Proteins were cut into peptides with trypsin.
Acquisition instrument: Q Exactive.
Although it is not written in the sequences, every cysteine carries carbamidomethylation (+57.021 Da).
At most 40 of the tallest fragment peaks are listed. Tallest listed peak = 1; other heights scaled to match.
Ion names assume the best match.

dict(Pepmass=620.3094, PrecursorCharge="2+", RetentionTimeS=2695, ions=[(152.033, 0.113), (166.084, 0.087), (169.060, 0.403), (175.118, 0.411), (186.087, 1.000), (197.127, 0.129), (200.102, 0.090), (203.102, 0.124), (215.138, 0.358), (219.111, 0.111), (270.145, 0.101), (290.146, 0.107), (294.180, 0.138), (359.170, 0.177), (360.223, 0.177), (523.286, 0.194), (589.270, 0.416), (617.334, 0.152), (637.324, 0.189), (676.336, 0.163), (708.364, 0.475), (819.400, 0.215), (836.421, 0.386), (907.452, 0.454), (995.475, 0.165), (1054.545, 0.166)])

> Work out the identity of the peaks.
b2-NH3: 169.06
b2: 186.09
internal AQ: 200.10
internal FA: 219.11
y4: 360.22
y5: 523.29
y6: 637.32
y7: 708.36
y8-NH3: 819.40
y8: 836.42
y9: 907.45

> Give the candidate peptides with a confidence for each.
  GQFAQANYAAAK (0.99)

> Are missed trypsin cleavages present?
Missed cleavages: none.

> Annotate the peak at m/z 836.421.
The peak at m/z 836.421 comes from y8, that is, the last 8 residues (QANYAAAK), charge 1+.